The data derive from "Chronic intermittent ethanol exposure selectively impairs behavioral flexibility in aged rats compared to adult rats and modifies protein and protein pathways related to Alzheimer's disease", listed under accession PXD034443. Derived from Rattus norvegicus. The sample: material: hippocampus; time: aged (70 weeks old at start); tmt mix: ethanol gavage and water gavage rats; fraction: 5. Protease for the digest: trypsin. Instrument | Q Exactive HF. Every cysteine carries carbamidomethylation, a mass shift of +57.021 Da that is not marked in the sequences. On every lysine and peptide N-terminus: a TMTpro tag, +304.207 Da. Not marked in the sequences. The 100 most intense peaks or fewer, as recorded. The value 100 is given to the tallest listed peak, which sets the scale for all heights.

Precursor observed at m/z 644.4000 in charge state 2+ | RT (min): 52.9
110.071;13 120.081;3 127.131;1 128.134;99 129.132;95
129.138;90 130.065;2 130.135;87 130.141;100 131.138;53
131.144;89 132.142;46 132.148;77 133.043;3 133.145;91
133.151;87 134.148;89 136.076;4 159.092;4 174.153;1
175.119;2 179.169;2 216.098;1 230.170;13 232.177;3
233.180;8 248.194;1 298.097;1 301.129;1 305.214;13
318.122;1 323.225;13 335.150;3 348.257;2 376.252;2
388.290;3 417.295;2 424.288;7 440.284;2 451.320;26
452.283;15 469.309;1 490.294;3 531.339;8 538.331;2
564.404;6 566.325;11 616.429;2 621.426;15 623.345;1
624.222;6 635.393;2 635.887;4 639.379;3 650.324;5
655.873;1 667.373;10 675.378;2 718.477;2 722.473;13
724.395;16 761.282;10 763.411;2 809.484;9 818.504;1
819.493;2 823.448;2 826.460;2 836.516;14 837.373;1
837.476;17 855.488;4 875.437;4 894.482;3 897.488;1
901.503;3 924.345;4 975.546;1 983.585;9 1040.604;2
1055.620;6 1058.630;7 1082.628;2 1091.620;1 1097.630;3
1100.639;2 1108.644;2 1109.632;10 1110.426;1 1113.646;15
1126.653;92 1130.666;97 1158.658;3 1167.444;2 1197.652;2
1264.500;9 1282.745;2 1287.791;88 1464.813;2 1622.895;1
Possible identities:
- FGGGTLK: fairly high, 90%
Mods: only the fixed ones
Formula: C47[13C]14H100N10[15N]4O15
Precursor error: +0.8 ppm
Protein match: Rab-like protein 3 (Rabl3, A0A8I6A072)
Species: Rattus norvegicus
Residues whose order the peaks leave open: none
Assignments: 120.08 -> immonium F | 127.13 -> reporter ion | 128.13 -> reporter ion | 129.13 -> reporter ion | 129.14 -> reporter ion | 130.14 -> reporter ion | 130.14 -> reporter ion | 131.14 -> reporter ion | 131.14 -> reporter ion | 132.14 -> reporter ion | 132.15 -> reporter ion | 133.15 -> reporter ion | 133.15 -> reporter ion | 134.15 -> reporter ion | 305.21 -> whole tag | 424.29 -> a1 | 451.32 -> y1 | 452.28 -> b1 | 538.33 -> a3 | 564.40 -> y2 | 566.33 -> b3 | 623.35 -> b4 | 635.39 -> parent-H2O 2+ | 635.89 -> parent-NH3 2+ | 722.47 -> y4 | 724.40 -> b5 | 809.48 -> a6 | 818.50 -> y6-H2O | 819.49 -> y6-NH3 | 836.52 -> y6 | 837.48 -> b6 | 1287.79 -> parent